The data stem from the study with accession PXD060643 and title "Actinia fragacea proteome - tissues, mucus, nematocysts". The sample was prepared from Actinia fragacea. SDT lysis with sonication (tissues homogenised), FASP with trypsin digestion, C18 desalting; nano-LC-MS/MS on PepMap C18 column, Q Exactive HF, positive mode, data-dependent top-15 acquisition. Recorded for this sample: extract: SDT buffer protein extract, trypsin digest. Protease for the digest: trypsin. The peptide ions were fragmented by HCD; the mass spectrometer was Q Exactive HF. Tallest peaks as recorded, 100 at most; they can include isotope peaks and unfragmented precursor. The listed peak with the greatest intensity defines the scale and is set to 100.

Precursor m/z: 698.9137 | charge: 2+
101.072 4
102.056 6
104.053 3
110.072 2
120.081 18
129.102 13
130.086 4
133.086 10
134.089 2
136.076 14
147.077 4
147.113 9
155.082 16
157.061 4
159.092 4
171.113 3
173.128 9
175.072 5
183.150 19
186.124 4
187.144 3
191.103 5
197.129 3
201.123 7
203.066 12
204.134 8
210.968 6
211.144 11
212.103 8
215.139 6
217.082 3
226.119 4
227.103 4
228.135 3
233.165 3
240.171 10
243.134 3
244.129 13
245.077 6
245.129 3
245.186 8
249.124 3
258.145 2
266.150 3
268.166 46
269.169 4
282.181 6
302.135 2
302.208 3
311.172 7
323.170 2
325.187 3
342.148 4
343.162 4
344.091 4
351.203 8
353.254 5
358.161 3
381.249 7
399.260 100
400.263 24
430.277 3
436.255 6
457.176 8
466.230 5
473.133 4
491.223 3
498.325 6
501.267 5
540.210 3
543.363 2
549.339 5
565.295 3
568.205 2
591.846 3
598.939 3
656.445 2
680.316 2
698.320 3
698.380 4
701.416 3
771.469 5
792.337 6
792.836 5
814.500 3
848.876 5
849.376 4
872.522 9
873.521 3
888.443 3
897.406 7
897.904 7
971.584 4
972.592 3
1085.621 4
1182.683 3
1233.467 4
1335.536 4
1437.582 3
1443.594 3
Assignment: LTPNVTDIIAIAR
ID confidence: 0.90
Runners-up: none
Formula: C62H109N17O19 | Calculated mass: 1395.8086 Da | Cleavages seen: 8 of 12 | Protein: Dihydropyrimidine dehydrogenase [NADP(+)] (LOC116293513, A0A6P8HKB1) | Residues: 709-721 | Neutral mass: 1395.813 Da | Order not shown by the fragments: L1-T2, A10-R13
Labelled peaks:
y(4)	430.28
y(5) +I	543.36
y(6) +I	656.45
y(7) +D	771.47
y(8) +T	872.52
y(9) +V	971.58
y(10) +N	1085.62
y(11) +P	1182.68
y(11)++	591.85
b(2) +LT	215.14
b(2)-H2O	197.13
a(2)	187.14
y(8) isotope	873.52
y(9) isotope	972.59